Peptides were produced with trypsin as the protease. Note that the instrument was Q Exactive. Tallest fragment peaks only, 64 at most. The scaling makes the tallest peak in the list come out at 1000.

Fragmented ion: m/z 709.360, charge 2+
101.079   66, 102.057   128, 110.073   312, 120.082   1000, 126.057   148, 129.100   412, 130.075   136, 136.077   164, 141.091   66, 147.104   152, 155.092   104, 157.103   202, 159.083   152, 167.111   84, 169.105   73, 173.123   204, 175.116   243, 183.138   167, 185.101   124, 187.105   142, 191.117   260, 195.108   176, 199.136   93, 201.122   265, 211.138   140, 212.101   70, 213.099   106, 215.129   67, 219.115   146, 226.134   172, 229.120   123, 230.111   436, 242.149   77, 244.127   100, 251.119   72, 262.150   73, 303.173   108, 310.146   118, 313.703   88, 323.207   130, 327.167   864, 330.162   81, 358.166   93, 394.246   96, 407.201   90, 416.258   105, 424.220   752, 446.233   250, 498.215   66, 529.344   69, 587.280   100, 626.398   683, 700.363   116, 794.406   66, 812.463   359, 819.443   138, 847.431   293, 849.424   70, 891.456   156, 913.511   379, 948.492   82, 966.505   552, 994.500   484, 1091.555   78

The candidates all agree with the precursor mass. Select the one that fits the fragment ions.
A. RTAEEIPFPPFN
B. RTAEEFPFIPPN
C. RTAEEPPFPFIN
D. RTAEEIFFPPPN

D, sequence RTAEEIFFPPPN.

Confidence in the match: 99%
Peak identities: 102.057: E immonium, 120.082: F immonium, 230.111: y2, 327.167: y3, 424.220: y4, 587.280: b5, 700.363: b6, 819.443: a7, 847.431: b7, 966.505: a8, 994.500: b8, 1091.555: b9